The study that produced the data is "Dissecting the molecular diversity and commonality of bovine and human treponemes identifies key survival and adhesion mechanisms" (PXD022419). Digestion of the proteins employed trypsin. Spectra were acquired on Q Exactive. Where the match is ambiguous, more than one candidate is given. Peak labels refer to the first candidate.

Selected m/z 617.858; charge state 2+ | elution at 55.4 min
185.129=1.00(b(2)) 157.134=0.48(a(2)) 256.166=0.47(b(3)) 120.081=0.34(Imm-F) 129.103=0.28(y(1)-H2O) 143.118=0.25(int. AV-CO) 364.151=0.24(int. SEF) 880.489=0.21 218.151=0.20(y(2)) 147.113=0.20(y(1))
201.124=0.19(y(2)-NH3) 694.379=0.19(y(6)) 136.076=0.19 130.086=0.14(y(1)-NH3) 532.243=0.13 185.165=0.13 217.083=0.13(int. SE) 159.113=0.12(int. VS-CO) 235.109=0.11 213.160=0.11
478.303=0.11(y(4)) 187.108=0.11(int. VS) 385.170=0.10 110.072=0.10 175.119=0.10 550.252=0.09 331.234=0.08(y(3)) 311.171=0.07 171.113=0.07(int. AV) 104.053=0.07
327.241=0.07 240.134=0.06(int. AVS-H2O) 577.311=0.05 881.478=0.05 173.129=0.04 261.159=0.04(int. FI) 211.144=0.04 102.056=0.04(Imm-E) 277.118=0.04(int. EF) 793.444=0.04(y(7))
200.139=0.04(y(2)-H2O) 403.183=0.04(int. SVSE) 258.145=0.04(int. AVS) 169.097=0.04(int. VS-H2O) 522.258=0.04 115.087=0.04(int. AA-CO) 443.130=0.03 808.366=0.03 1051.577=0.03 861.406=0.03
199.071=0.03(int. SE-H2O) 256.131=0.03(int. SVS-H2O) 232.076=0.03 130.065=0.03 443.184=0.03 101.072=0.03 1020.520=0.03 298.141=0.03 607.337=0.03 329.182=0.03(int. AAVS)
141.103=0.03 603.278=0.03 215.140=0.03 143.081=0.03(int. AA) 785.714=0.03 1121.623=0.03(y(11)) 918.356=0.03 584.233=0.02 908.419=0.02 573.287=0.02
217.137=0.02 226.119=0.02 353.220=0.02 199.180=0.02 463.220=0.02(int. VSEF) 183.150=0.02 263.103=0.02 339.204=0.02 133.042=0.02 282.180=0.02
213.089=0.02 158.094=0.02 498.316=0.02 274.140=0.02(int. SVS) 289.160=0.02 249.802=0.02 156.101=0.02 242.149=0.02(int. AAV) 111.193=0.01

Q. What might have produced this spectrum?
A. IAAVSVSEFIAK
Confidence: 99%
Alternative assignments: none

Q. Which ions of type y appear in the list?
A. y1, y2, y3, y4, y6, y7 and y11.

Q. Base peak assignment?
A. For m/z 185.129, the assignment is b(2): the first 2 residues (IA), charge 1+.

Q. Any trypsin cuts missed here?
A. No site was missed.

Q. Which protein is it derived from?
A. RNA helicase (TPHV1_40002, A0A0B7GV26, Treponema phagedenis), residues 63 to 74; number of other genes with the same peptide: 1.